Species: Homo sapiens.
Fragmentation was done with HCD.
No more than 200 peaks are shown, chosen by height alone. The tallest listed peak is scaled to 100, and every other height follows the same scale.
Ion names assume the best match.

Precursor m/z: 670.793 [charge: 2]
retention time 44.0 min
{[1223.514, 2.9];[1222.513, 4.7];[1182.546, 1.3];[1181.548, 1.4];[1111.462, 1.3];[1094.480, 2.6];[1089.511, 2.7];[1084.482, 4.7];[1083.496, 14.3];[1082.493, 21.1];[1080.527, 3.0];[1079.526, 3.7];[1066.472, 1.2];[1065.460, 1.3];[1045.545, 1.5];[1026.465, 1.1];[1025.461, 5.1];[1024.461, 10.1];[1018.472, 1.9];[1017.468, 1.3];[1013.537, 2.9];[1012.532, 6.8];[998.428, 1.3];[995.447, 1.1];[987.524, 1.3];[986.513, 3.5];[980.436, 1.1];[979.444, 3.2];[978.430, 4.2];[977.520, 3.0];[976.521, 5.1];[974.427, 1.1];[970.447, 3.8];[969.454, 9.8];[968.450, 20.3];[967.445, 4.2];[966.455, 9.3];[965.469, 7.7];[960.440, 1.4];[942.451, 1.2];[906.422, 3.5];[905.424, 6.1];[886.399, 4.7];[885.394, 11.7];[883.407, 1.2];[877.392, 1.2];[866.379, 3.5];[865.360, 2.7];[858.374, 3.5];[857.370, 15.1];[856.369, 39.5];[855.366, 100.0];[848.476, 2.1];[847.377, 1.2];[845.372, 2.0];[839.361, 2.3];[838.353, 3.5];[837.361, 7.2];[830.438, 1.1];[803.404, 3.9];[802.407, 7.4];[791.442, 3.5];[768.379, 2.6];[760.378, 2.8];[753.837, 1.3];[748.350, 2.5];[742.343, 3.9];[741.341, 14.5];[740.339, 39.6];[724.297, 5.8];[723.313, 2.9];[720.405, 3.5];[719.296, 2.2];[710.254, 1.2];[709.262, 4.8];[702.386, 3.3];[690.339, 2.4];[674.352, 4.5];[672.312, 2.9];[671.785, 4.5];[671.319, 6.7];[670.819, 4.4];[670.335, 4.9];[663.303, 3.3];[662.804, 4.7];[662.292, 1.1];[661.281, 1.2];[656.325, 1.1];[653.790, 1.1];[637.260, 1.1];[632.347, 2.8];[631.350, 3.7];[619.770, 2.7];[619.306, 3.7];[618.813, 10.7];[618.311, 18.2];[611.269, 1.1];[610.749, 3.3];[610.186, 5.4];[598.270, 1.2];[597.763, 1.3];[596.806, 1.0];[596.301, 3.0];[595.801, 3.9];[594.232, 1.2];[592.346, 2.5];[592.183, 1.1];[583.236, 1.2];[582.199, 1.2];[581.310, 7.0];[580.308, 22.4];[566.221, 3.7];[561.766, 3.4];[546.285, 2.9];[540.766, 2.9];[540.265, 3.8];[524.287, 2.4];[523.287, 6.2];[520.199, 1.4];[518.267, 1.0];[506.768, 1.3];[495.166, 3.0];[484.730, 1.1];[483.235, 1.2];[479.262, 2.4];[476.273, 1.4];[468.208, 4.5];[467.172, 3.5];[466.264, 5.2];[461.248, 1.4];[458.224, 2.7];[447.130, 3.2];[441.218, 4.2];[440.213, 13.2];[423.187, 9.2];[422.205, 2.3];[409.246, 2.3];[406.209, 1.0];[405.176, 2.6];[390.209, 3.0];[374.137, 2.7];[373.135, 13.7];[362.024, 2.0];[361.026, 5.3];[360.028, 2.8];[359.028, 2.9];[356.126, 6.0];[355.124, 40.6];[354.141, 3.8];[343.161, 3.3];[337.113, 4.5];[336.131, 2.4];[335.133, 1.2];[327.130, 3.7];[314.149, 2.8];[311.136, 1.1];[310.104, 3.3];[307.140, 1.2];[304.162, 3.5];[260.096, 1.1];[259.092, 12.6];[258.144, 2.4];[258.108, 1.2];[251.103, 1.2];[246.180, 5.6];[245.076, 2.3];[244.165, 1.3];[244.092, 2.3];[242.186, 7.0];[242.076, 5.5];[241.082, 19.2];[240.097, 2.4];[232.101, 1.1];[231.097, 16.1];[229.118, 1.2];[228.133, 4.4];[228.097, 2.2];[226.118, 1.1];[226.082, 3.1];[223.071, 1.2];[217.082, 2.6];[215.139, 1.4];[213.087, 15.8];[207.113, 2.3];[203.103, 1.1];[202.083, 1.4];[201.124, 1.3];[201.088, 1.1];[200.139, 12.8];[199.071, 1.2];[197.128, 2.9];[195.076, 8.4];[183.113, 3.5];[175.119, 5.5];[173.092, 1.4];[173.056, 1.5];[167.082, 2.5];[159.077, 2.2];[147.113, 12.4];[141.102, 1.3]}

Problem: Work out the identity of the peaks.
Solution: 147.11 is y1, 246.18 is y2, 409.25 is y3, 466.26 is y4, 523.29 is y5, 580.31 is y6, 740.34 is y7, 855.37 is y8, 968.45 is y9, 484.73 is y9 2+, 1082.49 is y10, 259.09 is b2, 373.14 is b3, 723.31 is y7-NH3, 837.36 is y8-H2O, 1065.46 is y10-NH3, 597.76 is y11-NH3 2+, 241.08 is b2-H2O, 355.12 is b3-H2O, 468.21 is b4-H2O, 583.24 is b5-H2O, 231.10 is a2, 200.14 is int. NI-CO, 201.12 is int. ID-CO, 228.13 is int. NI, 229.12 is int. ID, 244.09 is int. Q[+0.9840]N, 335.13 is int. GGGY, 343.16 is int. NID, 232.10 is a2 isotope, 260.10 is b2 isotope, 356.13 is b3-H2O isotope, 374.14 is b3 isotope, 524.29 is y5 isotope, 581.31 is y6 isotope, 598.27 is y11-NH3 2+ isotope, 741.34 is y7 isotope, 742.34 is y7 2nd isotope, 856.37 is y8 isotope, 857.37 is y8 2nd isotope, 858.37 is y8 3rd isotope, 969.45 is y9 isotope, 1066.47 is y10-NH3 isotope, 1083.50 is y10 isotope

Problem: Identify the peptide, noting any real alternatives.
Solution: {"EQ[+0.9840]NIDC[+57.0215]GGGYVK": "high, 99%"}

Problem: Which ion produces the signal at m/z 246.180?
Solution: Assignment for m/z 246.180: y2, i.e. the last 2 residues (VK), charge 1+.